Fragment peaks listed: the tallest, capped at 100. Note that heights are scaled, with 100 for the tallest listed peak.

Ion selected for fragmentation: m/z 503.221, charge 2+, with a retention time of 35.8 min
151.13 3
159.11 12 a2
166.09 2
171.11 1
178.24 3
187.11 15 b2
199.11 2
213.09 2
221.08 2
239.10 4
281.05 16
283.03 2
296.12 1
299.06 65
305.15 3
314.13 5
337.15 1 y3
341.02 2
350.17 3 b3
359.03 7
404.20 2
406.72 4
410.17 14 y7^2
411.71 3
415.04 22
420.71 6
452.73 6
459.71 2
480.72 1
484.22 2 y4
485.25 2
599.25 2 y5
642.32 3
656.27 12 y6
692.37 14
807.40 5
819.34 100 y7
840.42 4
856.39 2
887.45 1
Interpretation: SVYGDFSCK (prob. 99%)
Modified residues: none; Calculated monoisotopic mass: 1004.4273 Da; Matched intensity: 45%; Bond coverage: 5 of 8; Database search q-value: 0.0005; From protein: Interferon regulatory factor 1 (IRF1, P10914); Position in protein: 267-275; Precursor neutral mass: 1004.427 Da
Likely co-fragmented peptide: TPDPSRSVF (2+, m/z 503.25): 166.09 -> y1 | 199.11 -> b2 | 314.13 -> b3 | 692.37 -> y6 | 807.40 -> y7 | 840.42 -> b8

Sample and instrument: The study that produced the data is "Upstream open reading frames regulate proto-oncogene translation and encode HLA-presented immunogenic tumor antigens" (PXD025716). Derived from Homo sapiens. Sample conditions: material: CD34-enriched hematopoietic progenitor cells from mobilized blood; clinical group: benign (no hematological malignancy); extract: HLA class I peptides (W6/32 immunoaffinity); method: nano-LC-MS/MS, Orbitrap Fusion Lumos, CID, positive. The spectra come from peptides that were not subjected to protease digestion. Peptide fragmentation: CID.